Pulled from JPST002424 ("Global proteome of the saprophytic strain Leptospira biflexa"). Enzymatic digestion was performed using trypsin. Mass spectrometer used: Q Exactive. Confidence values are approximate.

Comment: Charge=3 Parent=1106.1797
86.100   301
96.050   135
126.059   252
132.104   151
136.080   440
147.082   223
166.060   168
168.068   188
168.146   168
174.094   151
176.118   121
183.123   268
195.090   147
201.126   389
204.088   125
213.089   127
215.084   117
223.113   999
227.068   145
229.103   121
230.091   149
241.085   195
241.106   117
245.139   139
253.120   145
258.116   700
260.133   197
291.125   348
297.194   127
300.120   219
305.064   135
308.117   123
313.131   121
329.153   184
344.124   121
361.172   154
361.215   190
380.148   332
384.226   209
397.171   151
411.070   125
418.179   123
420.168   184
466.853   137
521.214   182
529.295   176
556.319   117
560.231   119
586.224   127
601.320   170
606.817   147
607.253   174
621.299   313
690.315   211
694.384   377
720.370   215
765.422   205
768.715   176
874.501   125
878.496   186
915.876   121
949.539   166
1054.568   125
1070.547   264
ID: SYEQLVEDTDRDYYM(ox)DAEQALAYGIVDK
Chance of being right: 90%
Bonds covered: 8 of 27; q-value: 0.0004; Observed mass: 3315.517 Da
Annotation:
361.215: y3+
694.384: y6+
765.422: y7+
878.496: y8+
949.539: y9+
380.148: b3+
621.299: b5+
720.370: b6+
223.113: a2+
329.153: internal AEQ
384.226: internal QALA